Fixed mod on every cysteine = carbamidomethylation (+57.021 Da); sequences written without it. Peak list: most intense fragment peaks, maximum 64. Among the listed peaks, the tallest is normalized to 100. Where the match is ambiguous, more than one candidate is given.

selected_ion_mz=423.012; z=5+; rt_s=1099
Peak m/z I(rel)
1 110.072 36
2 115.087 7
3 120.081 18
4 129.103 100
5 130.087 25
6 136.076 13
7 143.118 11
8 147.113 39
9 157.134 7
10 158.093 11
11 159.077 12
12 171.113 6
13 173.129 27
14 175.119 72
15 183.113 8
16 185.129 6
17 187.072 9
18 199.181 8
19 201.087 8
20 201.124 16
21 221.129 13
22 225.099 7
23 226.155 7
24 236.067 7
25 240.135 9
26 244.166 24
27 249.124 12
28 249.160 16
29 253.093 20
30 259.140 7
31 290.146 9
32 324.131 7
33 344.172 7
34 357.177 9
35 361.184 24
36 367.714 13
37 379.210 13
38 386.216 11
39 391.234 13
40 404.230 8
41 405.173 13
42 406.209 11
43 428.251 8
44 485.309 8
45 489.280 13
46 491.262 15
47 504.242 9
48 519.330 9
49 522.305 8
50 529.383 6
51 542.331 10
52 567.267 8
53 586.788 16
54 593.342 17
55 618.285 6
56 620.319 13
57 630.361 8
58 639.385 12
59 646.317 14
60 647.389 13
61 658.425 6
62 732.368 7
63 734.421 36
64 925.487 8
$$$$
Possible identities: {"VKAEVAAGDHPTDAEMKGER": 0.90}
Mods: none; Share of listed intensity explained: 21%; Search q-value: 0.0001; Source protein: Peptidyl-prolyl cis-trans isomerase FKBP4 (Fkbp4, P30416); Species: Mus musculus; Observed mass: 2110.024 Da
Ion assignments: 175.119 -> y1; 361.184 -> y3; 489.280 -> y4; 620.319 -> y5; 567.267 -> y10(2+); 428.251 -> b4; 646.317 -> b13(2+); 158.093 -> y1-NH3; 110.072 -> imm(H)

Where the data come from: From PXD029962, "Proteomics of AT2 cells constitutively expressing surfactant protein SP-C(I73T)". Sample source (organism): Mus musculus. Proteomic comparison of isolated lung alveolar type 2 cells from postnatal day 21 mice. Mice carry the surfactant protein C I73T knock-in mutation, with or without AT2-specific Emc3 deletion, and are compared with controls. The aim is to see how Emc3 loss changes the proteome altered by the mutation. The sample: strain: C57BL/6J; material: isolated lung alveolar type 2 cells; genotype: Sftpc I73T knock-in (I73T/CreERT). Protein cleavage by trypsin. Spectra from Q Exactive HF, fragmentation method HCD.